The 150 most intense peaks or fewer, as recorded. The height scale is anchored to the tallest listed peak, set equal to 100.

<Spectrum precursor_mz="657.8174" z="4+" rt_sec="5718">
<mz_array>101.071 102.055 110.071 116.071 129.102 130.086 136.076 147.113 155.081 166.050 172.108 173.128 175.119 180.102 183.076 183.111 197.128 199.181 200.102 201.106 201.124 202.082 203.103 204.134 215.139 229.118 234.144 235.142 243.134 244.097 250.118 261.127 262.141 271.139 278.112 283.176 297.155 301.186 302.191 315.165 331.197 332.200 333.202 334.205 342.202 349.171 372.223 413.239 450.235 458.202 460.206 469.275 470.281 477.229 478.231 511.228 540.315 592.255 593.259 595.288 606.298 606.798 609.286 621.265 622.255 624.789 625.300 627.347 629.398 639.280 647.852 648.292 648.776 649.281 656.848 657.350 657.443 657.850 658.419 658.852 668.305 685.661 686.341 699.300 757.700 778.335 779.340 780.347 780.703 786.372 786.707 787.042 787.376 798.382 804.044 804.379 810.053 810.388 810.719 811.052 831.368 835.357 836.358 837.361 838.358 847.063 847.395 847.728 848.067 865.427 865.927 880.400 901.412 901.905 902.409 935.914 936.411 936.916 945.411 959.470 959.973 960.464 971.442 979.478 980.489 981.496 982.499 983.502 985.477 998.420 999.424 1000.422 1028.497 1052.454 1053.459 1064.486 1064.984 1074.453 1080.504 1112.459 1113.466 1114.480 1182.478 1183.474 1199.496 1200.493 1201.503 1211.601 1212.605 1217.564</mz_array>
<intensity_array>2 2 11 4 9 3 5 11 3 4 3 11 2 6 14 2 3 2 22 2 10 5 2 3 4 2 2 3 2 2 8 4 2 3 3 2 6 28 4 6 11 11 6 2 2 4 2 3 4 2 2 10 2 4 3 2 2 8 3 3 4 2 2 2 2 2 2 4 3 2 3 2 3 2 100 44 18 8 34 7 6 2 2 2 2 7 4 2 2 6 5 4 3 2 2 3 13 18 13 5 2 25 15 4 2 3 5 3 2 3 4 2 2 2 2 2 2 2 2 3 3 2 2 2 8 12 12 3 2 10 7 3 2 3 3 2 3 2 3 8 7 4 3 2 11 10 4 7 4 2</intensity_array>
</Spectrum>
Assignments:
147.113 → y1 +K
204.134 → y2 +G
301.186 → y3 +P
372.223 → y4 +A
469.275 → y5 +P
235.142 → y5^2+
540.315 → y6 +A
627.347 → y7 +S
606.298 → y13^2+
865.427 → y18^2+
959.470 → y20^2+ +ST
685.661 → y21^3+ +H
786.372 → y25^3+
810.053 → y26^3+ +A
200.102 → b2 +AQ
271.139 → b3 +A
129.102 → y1-18
130.086 → y1-17
283.176 → y3-18
183.076 → b2-17
172.108 → a2
315.165 → int(GVSA)
101.071 → immonium Q
102.055 → immonium E
110.071 → immonium H
201.106 → b2 iso1
302.191 → y3 iso1
470.281 → y5 iso1
606.798 → y13^2+ iso1
786.707 → y25^3+ iso1
787.042 → y25^3+ iso2
787.376 → y25^3+ iso3
810.388 → y26^3+ iso1
810.719 → y26^3+ iso2
811.052 → y26^3+ iso3
865.927 → y18^2+ iso1
959.973 → y20^2+ iso1
Candidate: AQASGSAHSTPNLGHPEDSGVSAPAPGK via the M+1 peak, probability 0.90
Mods: none
Chemical formula: C109H171N35O41
Calculated monoisotopic mass: 2626.2372 Da
Intensity explained: 26%
Taxon: Homo sapiens
Order not shown by the fragments: A1-Q2, S4-A7, S9-T10, P11-H15, P16-V21
Further peaks fit a co-eluting peptide: EIENYPTC(+57.02)YK/2 at m/z 658.79, with b2 243.134, b5 649.281, y5 668.305, y6 831.368, y7 945.411, y8 1074.453

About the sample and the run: Species sampled: Homo sapiens. The sample: material: cell line; strain: TYKNUCP. Digestion enzyme: trypsin. The fragments were produced by HCD.